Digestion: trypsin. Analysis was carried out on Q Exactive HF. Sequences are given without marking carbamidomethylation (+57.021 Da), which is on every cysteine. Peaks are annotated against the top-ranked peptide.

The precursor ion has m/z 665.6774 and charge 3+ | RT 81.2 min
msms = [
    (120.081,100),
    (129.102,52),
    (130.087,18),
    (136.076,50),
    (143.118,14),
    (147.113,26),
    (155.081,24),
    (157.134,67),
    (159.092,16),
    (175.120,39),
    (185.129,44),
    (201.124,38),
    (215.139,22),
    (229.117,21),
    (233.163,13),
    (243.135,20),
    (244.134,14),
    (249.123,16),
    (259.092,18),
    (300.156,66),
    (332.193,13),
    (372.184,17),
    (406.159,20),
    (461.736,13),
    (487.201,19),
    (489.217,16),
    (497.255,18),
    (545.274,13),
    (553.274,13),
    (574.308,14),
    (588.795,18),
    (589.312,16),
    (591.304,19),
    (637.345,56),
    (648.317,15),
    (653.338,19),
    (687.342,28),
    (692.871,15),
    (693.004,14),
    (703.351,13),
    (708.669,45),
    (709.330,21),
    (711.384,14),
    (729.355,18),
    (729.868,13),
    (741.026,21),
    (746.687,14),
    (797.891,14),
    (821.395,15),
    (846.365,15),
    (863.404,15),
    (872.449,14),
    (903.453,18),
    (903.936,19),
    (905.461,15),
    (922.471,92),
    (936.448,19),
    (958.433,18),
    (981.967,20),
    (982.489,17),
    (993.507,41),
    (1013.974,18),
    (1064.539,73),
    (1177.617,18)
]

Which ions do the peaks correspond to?
y1 +K 147.113 | y5 574.308 | y6 +H 711.384 | y8 +PN 922.471 | y8++ 461.736 | y9 +A 993.507 | y9++ 497.255 | y10 +A 1064.539 | y11 +I 1177.617 | y11++ 589.312 | b2 +LA 185.129 | b3 +D 300.156 | y1-H2O 129.102 | y1-NH3 130.087 | y4-H2O++ 243.135 | y8-NH3 905.461 | a2 157.134 | internal DL-CO 201.124 | internal DL 229.117 | internal EE 259.092 | internal FIA 332.193 | internal EEF 406.159 | internal DLEE 487.201 | Imm-F 120.081

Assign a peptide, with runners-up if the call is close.
LADLEEFIAAPNHADIQK (confidence 99%)

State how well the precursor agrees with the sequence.
Taking 665.6776 as the calculated m/z, the error equals -0.3 ppm.

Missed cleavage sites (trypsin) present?
No missed sites.

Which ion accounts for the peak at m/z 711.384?
m/z 711.384 = y6; the last 6 residues (HADIQK), charge 1+.

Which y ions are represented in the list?
y1, y5, y6, y8, y9, y10 and y11.